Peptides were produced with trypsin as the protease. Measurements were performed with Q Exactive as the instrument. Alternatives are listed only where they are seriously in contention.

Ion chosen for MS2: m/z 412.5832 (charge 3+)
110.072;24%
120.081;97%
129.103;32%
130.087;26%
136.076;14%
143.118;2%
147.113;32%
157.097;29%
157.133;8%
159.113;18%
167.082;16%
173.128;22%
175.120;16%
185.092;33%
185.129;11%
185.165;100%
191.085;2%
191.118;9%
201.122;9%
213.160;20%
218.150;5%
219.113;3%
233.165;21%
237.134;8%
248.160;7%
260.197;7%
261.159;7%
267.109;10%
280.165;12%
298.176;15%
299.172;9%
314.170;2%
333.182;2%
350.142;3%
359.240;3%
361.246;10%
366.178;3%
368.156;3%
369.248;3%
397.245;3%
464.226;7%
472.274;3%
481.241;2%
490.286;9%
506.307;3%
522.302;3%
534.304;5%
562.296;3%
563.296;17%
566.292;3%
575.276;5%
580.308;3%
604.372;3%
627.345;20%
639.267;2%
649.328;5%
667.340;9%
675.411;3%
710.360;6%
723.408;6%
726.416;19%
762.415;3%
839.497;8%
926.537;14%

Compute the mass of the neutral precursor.
1234.728 Da, i.e. (m/z − 1.00728) × 3.

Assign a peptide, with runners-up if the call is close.
VLPSIVHETLK
Match confidence: 99%

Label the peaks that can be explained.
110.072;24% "imm. H"
120.081;97% "unknown"
129.103;32% "y1-H2O"
130.087;26% "y1-NH3"
136.076;14% "unknown"
143.118;2% "unknown"
147.113;32% "y1"
157.097;29% "unknown"
157.133;8% "unknown"
159.113;18% "unknown"
167.082;16% "unknown"
173.128;22% "unknown"
175.120;16% "unknown"
185.092;33% "unknown"
185.129;11% "unknown"
185.165;100% "a2"
191.085;2% "unknown"
191.118;9% "unknown"
201.122;9% "unknown"
213.160;20% "b2"
218.150;5% "unknown"
219.113;3% "unknown"
233.165;21% "unknown"
237.134;8% "y4-NH3²⁺"
248.160;7% "unknown"
260.197;7% "y2"
261.159;7% "unknown"
267.109;10% "unknown"
280.165;12% "internal-LPS-H2O"
298.176;15% "internal-LPS"
299.172;9% "unknown"
314.170;2% "unknown"
333.182;2% "unknown"
350.142;3% "unknown"
359.240;3% "unknown"
361.246;10% "y3"
366.178;3% "internal-VHE"
368.156;3% "internal-HET"
369.248;3% "a4"
397.245;3% "b4"
464.226;7% "unknown"
472.274;3% "y4-H2O"
481.241;2% "internal-HETL"
490.286;9% "y4"
506.307;3% "unknown"
522.302;3% "unknown"
534.304;5% "internal-PSIVH"
562.296;3% "unknown"
563.296;17% "unknown"
566.292;3% "unknown"
575.276;5% "unknown"
580.308;3% "unknown"
604.372;3% "unknown"
627.345;20% "y5"
639.267;2% "unknown"
649.328;5% "unknown"
667.340;9% "unknown"
675.411;3% "unknown"
710.360;6% "unknown"
723.408;6% "unknown"
726.416;19% "y6"
762.415;3% "unknown"
839.497;8% "y7"
926.537;14% "y8"

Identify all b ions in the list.
b2 and b4.